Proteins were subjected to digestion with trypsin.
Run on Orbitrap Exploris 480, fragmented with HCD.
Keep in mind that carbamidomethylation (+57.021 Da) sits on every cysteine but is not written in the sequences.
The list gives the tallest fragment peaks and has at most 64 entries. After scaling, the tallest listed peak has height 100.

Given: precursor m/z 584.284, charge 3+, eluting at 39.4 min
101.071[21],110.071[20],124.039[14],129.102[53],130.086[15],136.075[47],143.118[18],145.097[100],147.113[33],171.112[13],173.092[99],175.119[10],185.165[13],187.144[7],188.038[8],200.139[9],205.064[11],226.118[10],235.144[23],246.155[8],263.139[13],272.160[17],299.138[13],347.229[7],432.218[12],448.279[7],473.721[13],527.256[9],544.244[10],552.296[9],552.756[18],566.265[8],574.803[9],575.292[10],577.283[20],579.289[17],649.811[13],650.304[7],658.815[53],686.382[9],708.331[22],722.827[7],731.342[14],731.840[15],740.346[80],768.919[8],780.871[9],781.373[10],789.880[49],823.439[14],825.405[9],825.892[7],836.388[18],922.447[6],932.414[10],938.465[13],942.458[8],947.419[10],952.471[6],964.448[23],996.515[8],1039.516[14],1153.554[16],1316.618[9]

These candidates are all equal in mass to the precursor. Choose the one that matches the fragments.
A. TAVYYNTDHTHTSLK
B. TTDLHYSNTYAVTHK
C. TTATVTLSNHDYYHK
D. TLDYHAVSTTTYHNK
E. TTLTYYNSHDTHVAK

Option A, TAVYYNTDHTHTSLK.

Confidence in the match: 99%
Ion assignments:
y1	147.113
y3	347.229
y4	448.279
y6	686.382
y7	823.439
y8	938.465
y9	1039.516
y10	1153.554
y10^2+	577.283
y11	1316.618
y11^2+	658.815
y12^2+	740.346
y13^2+	789.880
y14^2+	825.405
b2	173.092
b3	272.160
y1-H2O	129.102
y1-NH3	130.086
y11-H2O^2+	649.811
y11-NH3^2+	650.304
y12-H2O^2+	731.342
y12-NH3^2+	731.840
y13-H2O^2+	780.871
y13-NH3^2+	781.373
a2	145.097
AV-CO internal	143.118
AV internal	171.112
VY-CO internal	235.144
VY internal	263.139
imm H	110.071
imm Y	136.075